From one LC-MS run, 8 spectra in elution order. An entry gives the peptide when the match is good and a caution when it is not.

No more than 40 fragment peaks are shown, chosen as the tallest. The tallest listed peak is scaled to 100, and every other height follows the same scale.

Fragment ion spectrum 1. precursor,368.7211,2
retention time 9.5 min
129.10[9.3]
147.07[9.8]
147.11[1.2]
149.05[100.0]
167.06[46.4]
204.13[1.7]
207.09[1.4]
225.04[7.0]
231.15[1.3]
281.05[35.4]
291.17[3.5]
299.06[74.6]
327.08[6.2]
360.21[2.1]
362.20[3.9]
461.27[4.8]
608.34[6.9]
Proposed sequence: KFVASGK
Est. probability: 90%
Other contenders: nothing close
Mods: none
Peak assignments:
y1: 147.11
y2: 204.13
y3: 291.17
y4: 362.20
y5: 461.27
y6: 608.34
y1-H2O: 129.10
precursor-NH3²⁺: 360.21

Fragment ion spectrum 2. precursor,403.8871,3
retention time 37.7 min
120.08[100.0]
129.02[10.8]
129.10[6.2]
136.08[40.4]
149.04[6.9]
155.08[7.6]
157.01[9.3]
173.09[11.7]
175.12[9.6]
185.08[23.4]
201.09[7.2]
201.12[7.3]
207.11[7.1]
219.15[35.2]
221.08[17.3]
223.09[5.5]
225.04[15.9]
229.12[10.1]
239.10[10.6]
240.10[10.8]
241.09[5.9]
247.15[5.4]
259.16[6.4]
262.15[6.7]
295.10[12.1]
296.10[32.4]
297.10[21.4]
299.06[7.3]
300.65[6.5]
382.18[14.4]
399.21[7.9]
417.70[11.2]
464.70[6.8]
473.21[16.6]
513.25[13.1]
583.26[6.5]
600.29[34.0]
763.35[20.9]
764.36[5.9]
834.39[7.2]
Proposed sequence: unidentified

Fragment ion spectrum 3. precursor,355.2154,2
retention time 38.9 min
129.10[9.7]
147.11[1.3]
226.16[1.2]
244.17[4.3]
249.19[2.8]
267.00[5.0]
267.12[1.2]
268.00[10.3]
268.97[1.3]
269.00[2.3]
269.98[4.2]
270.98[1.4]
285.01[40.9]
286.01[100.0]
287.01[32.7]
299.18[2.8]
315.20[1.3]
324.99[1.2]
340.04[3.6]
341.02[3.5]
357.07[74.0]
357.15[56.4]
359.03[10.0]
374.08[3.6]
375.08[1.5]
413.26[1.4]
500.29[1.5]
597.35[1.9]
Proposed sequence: LPSPAPK
Est. probability: 50%
Other contenders: other [50%]
Peak assignments:
y1: 147.11
y2: 244.17
y3: 315.20
y1-H2O: 129.10
y2-H2O: 226.16

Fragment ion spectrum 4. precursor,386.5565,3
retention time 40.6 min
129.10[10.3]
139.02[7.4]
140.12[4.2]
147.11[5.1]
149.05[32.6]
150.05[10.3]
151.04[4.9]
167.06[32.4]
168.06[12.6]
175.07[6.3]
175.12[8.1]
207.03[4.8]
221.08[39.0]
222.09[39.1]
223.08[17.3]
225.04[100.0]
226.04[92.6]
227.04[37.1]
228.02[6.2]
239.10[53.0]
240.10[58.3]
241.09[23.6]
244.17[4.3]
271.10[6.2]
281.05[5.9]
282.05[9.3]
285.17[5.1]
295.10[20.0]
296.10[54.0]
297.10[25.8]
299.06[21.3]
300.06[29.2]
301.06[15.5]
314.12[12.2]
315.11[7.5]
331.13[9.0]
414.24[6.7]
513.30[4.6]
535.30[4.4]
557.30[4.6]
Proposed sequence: KDVAVAQAVEK
Est. probability: 40%
Other contenders: other [60%]
Peak assignments:
y1: 147.11
b4: 414.24
b5: 513.30
y1-H2O: 129.10
y5-NH3: 557.30

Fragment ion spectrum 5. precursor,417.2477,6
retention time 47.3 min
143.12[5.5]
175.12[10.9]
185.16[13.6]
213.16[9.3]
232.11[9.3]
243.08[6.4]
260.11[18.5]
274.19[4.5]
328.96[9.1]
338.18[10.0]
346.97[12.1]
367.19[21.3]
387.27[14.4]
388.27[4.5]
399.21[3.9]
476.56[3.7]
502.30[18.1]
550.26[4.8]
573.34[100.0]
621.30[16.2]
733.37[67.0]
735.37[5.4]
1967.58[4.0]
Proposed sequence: not identified

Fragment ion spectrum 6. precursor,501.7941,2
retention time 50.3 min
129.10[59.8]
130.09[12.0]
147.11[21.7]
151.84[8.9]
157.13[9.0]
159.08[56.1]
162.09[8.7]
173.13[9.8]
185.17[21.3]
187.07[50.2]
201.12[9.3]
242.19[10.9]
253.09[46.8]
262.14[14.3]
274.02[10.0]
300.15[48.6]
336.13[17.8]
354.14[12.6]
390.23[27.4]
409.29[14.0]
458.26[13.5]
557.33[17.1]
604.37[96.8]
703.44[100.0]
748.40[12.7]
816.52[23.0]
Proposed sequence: DAIVTLKDK
Est. probability: 95%
Other contenders: nothing close
Mods: none
Peak assignments:
y1: 147.11
y2: 262.14
y3: 390.23
y5: 604.37
y6: 703.44
y7: 816.52
b2: 187.07
b3: 300.15
y1-H2O: 129.10
y1-NH3: 130.09
a2: 159.08
int. VT-CO: 173.13
int. VT: 201.12
int. LK: 242.19
int. TLKD: 458.26

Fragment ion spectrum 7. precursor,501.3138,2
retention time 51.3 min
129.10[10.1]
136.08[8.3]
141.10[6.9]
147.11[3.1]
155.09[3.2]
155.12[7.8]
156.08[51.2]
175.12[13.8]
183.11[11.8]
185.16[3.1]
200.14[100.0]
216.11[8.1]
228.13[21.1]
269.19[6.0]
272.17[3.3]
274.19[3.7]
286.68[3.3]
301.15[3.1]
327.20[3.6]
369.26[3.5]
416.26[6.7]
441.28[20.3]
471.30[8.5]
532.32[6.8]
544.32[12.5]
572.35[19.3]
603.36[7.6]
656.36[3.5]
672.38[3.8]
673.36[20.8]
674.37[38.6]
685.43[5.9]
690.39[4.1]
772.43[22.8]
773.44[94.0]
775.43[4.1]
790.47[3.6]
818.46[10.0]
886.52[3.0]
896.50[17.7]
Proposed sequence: unidentified

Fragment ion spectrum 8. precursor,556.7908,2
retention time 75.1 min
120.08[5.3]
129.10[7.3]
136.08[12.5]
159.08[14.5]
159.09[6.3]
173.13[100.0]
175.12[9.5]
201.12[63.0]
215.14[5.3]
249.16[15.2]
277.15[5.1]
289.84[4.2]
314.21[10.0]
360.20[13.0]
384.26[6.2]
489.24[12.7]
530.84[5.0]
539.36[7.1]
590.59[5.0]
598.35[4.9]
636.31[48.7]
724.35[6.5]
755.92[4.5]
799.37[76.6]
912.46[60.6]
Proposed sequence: SIIYFEGQR
Est. probability: 95%
Other contenders: nothing close
Mods: none
Peak assignments:
y1: 175.12
y3: 360.20
y4: 489.24
y5: 636.31
y6: 799.37
y7: 912.46
b2: 201.12
b3: 314.21
a2: 173.13
int. IY-CO: 249.16
int. IY: 277.15
immonium F: 120.08
immonium Y: 136.08

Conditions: The study identifies Nicotiana benthamiana proteins that bind RNA fragments or signal sequences involved in selective small-RNA accumulation. RNA baits were used to trap interacting proteins, which were then identified by LC-MS/MS. RNA-centric pull-down of plant proteins with RNA fragment baits; proteomic LC-MS/MS on an Orbitrap Exploris 480. Peptides were generated by digestion with trypsin. Which instrument and fragmentation? Orbitrap Exploris 480 and HCD.